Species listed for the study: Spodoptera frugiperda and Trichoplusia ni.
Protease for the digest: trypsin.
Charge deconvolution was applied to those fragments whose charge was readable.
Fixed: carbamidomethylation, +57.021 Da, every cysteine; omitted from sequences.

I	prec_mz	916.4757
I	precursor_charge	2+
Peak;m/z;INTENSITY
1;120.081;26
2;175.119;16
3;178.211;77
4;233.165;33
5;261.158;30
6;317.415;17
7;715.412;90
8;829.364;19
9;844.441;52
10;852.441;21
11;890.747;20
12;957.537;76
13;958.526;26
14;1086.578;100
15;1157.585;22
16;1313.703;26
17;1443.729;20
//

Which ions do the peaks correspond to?
y(1) at 175.119, y(6) at 715.412, y(7) at 844.441, y(8) at 957.537, y(9) at 1086.578, y(11) at 1313.703, b(2) at 261.158, a(2) at 233.165, imm(F) at 120.081

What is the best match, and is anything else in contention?
IFEENLELEGLQLER
Probability correct: 99%

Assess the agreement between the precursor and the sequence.
The expected m/z is 916.4754, making the error +0.3 ppm.

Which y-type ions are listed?
y1, y6, y7, y8, y9 and y11.

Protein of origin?
Anoctamin (LOC113492946, A0A7E5VDV4, Trichoplusia ni), residues 193 to 207 (not unique: other genes encoding it, 1).